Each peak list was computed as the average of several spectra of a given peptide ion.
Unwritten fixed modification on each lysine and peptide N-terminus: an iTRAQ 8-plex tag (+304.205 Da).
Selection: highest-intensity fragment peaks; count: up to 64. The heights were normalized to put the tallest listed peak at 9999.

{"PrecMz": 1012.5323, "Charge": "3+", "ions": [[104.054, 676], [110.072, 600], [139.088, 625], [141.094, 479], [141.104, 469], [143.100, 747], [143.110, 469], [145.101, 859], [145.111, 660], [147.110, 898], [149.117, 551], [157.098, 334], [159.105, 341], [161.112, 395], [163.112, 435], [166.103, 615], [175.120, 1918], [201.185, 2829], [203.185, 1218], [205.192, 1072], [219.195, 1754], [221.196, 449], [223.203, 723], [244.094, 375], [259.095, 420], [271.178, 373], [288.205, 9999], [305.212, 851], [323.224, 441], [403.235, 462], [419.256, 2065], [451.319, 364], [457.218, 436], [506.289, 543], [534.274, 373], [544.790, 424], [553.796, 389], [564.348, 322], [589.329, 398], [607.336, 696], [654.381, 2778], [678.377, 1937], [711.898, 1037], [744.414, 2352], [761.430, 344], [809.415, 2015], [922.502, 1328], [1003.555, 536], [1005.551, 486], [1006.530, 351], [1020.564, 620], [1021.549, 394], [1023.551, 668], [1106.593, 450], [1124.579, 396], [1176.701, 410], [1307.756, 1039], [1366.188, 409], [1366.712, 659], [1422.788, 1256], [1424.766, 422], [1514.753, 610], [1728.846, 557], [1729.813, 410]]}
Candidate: NSTAMLTTFNEVN[Deamidated]MKPIMDLR
Confidence in the match: 99%
Mods: deamidation on N13
Chemical formula: C117[13C]14H219N33[15N]2O40S3
Monoisotopic mass: 3034.5751 Da
Explained intensity: 65%
Bonds covered: 17 of 20
Taxon: Escherichia coli
Order not shown by the fragments: F9-E11, P16-I17
Explained peaks:
- y1 +R, 175.120
- y2 +L, 288.205
- y3 +D, 403.235
- y4 +M, 534.274
- y6 +PI, 744.414
- y7 +K, 1176.701
- y8 +M, 1307.756
- y8++, 654.381
- y9 +N[Deamidated], 1422.788
- y9++, 711.898
- y10++ +V, 761.430
- b1 +N, 419.256
- b2 +S, 506.289
- b3 +T, 607.336
- b4 +A, 678.377
- b5 +M, 809.415
- b6 +L, 922.502
- b7 +T, 1023.551
- b8 +T, 1124.579
- b11 +FNE, 1514.753
- b13 +VN[Deamidated], 1728.846
- y2-NH3, 271.178
- b3-H2O, 589.329
- b7-H2O, 1005.551
- b8-H2O, 1106.593
- b19-NH3++, 1366.188
- parent-H2O+++, 1006.530
- internal NE, 244.094
- internal PIMD, 457.218
- internal MK, 564.348
- immonium M, 104.054
- intact tag, 305.212
- b19-NH3++ 13C, 1366.712

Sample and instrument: The biological material was derived from Escherichia coli. MS2 fragmentation method: HCD.